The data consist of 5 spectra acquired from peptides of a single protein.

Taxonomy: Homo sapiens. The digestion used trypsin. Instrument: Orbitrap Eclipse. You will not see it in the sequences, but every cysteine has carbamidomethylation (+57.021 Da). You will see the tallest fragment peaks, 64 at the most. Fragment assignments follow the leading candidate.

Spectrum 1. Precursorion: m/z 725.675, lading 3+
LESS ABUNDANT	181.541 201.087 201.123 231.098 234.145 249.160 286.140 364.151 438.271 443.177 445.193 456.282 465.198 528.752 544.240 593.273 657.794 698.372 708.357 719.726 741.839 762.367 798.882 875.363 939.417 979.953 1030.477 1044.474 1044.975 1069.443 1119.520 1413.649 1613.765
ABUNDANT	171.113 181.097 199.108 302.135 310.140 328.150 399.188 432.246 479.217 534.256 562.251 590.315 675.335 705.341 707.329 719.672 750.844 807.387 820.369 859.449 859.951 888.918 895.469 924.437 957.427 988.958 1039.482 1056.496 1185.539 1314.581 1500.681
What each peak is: y2 +SK (234.145) | y4 +PT (432.246) | y6 +GT (590.315) | y7 +D (705.341) | y8 +D (820.369) | y9 +H (957.427) | y9^2 (479.217) | y10 +V (1056.496) | y10^2 (528.752) | y11 +E (1185.539) | y11^2 (593.273) | y12 +E (1314.581) | y12^2 (657.794) | y13 +V (1413.649) | y13^2 (707.329) | y14 +S (1500.681) | y14^2 (750.844) | y15 +I (1613.765) | y15^2 (807.387) | y16^2 +Y (888.918) | y17^2 +A (924.437) | y18^2 +E (988.958) | y19^2 +T (1039.482) | b2 +PT (199.108) | b3 +E (328.150) | b4 +A (399.188) | b5 +Y (562.251) | b6 +I (675.335) | b7 +S (762.367) | b10 +VEE (1119.520) | y9-H2O (939.417) | y14-H2O^2 (741.839) | y18-H2O^2 (979.953) | y19-H2O^2 (1030.477) | b2-H2O (181.097) | b3-H2O (310.140) | b5-H2O (544.240) | a2 (171.113) | a5 (534.256) | precursor-H2O^3 (719.672) | internal-EA (201.087) | internal-IS (201.123) | internal-TE (231.098) | internal-PTS (286.140) | internal-TEA (302.135) | internal-EAY (364.151) | internal-SVEE (445.193) | internal-TEAY (465.198)
Assignment: PTEAYISVEEVHDDGTPTSK 99%

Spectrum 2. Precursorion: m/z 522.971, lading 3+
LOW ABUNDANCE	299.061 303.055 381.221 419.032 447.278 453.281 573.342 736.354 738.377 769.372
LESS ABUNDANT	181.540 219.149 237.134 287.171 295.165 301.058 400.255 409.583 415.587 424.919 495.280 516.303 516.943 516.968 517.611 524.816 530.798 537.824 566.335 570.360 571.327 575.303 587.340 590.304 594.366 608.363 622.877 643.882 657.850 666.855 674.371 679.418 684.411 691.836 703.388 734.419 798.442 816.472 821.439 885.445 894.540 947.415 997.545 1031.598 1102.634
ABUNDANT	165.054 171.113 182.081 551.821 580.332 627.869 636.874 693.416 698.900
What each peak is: y1 +Y (182.081) | y2 +I (295.165) | y8 (997.545) | y12^2 (698.900) | y13^2 +A (734.419) | b2 +VA (171.113) | b6 (570.360) | b9 +PIN (894.540) | b10 +H (1031.598) | b10^2 (516.303) | b11^2 +Q (580.332) | b12^2 +I (636.874) | b13^2 +I (693.416) | b11-H2O^2 (571.327) | b12-H2O^2 (627.869) | b13-H2O^2 (684.411) | precursor-H2O^3 (516.968) | internal-TGK (287.171) | internal-TGKL (400.255) | internal-PINHQ (590.304) | internal-PINHQI (703.388)
Assignment: VATGKLPINHQIIY 99%

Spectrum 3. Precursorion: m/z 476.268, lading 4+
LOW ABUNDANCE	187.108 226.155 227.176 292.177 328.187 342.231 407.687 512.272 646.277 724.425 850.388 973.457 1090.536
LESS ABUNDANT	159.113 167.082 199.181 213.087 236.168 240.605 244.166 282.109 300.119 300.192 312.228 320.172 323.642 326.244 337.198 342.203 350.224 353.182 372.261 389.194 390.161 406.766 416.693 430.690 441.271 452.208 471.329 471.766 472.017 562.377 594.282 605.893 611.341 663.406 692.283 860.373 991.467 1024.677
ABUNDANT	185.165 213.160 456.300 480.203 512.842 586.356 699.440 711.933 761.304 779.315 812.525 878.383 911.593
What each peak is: y2 +PK (244.166) | y3 +K (372.261) | y4 +V (471.329) | y4^2 (236.168) | y5 +D (586.356) | y6 +I (699.440) | y6^2 (350.224) | y7 +I (812.525) | y7^2 (406.766) | y8 +V (911.593) | y8^2 (456.300) | y9 +L (1024.677) | y9^2 (512.842) | y9^3 (342.231) | y10^2 +V (562.377) | y11^2 +S (605.893) | y12^2 +N(+0.98) (663.406) | y13^2 +P (711.933) | b2 +RY (320.172) | b3 +C (480.203) | b3^2 (240.605) | b5 +PN(+0.98) (692.283) | b6 +S (779.315) | b6^2 (390.161) | b7 +V (878.383) | b8 +L (991.467) | b9 +V (1090.536) | y2-H2O (226.155) | b6-H2O (761.304) | b7-H2O (860.373) | b7-H2O^2 (430.690) | b8-H2O (973.457) | a2 (292.177) | a3 (452.208) | a7 (850.388) | precursor-H2O^4 (471.766) | precursor-NH3^4 (472.017) | internal-SV-CO (159.113) | internal-VL-CO (185.165) | internal-SV (187.108) | internal-II-CO (199.181) | internal-PN(+0.98) (213.087) | internal-VL (213.160) | internal-II (227.176) | internal-PN(+0.98)S-H2O (282.109) | internal-PN(+0.98)S (300.119) | internal-SVL (300.192) | internal-VLV (312.228) | internal-LVI (326.244) | internal-IDV (328.187) | internal-IID (342.203) | internal-VIID (441.271) | internal-PN(+0.98)SVL (512.272) | internal-PN(+0.98)SVLV (611.341)
Assignment: RYCPN(+0.98)SVLVIIDVKPK 99%

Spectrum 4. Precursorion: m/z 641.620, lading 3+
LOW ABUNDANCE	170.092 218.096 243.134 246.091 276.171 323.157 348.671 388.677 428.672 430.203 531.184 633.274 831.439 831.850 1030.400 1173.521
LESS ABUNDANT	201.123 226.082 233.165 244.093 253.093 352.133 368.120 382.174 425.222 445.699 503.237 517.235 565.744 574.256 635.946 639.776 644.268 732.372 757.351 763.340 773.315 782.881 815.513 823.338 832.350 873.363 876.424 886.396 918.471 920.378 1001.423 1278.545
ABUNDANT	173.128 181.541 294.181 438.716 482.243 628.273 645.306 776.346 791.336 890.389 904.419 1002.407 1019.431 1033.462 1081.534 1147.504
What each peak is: y2 +FK (294.181) | y3 +M (425.222) | y4 +G (482.243) | y5 +Y (645.306) | y5^2 (323.157) | y6 +M (776.346) | y6^2 (388.677) | y7 +N (890.389) | y7^2 (445.699) | y8 +E (1019.431) | y13^2 (831.850) | b5 (628.273) | b6 +Y (791.336) | b7 +L (904.419) | b8 +E (1033.462) | b8^2 (517.235) | b9 +N (1147.504) | b9^2 (574.256) | b10 +M (1278.545) | b10^2 (639.776) | y2-H2O (276.171) | y7-NH3 (873.363) | y8-H2O (1001.423) | y8-NH3 (1002.407) | y13-NH3^2 (823.338) | b9-NH3^2 (565.744) | a2 (233.165) | a6 (763.340) | a7 (876.424) | precursor-NH3^3 (635.946) | internal-NM-CO (218.096) | internal-EN-H2O (226.082) | internal-LE (243.134) | internal-EN (244.093) | internal-NM (246.091) | internal-DH (253.093) | internal-MYG (352.133) | internal-DHD (368.120) | internal-DHDY (531.184) | y13^2 13C (832.350)
Assignment: FLDHDYLENMYGMFK 99%

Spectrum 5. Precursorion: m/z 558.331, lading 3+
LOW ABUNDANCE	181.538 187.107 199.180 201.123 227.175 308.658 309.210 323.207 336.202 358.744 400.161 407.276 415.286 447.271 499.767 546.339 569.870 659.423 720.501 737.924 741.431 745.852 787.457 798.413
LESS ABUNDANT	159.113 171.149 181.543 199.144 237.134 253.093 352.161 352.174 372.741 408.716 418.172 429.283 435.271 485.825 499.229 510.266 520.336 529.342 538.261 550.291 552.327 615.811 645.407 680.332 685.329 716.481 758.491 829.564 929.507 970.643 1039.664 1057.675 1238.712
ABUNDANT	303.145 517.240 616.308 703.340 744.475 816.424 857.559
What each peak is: y2 +HF (303.145) | y3 +D (418.172) | y4 +V (517.240) | y5 +V (616.308) | y5^2 (308.658) | y6 +S (703.340) | y6^2 (352.174) | y7 +L (816.424) | y7^2 (408.716) | y8 +L (929.507) | y11 +PLV (1238.712) | y13^2 +VH (737.924) | y14^2 +V (787.457) | b2 +VV (199.144) | b4 +VH (435.271) | b6 +PL (645.407) | b6^2 (323.207) | b7 +V (744.475) | b7^2 (372.741) | b8 +L (857.559) | b8^2 (429.283) | b9 +L (970.643) | b9^2 (485.825) | b10 +S (1057.675) | b10^2 (529.342) | y3-H2O (400.161) | y4-H2O (499.229) | y6-H2O (685.329) | y7-H2O (798.413) | b10-H2O (1039.664) | b10-H2O^2 (520.336) | b11-H2O^2 (569.870) | a2 (171.149) | a4 (407.276) | a7 (716.481) | a8 (829.564) | precursor-H2O^3 (552.327) | internal-SV-CO (159.113) | internal-SV (187.107) | internal-LL-CO (199.180) | internal-LS (201.123) | internal-LL (227.175) | internal-VH (237.134) | internal-DH (253.093) | internal-VVH (336.202) | internal-VDH (352.161) | internal-VHPL (447.271)
Assignment: VVVHPLVLLSVVDHF 99%

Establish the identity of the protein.
26S proteasome non-ATPase regulatory subunit 7 (PSMD7, P51665).

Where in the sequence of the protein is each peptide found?
VVVHPLVLLSVVDHF (9-23), FLDHDYLENMYGMFK (69-83), RYCPNSVLVIIDVKPK (114-129), PTEAYISVEEVHDDGTPTSK (134-153), VATGKLPINHQIIY (215-228).

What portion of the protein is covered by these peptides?
Residues covered: 80; residues in the protein: 324; coverage: 25%.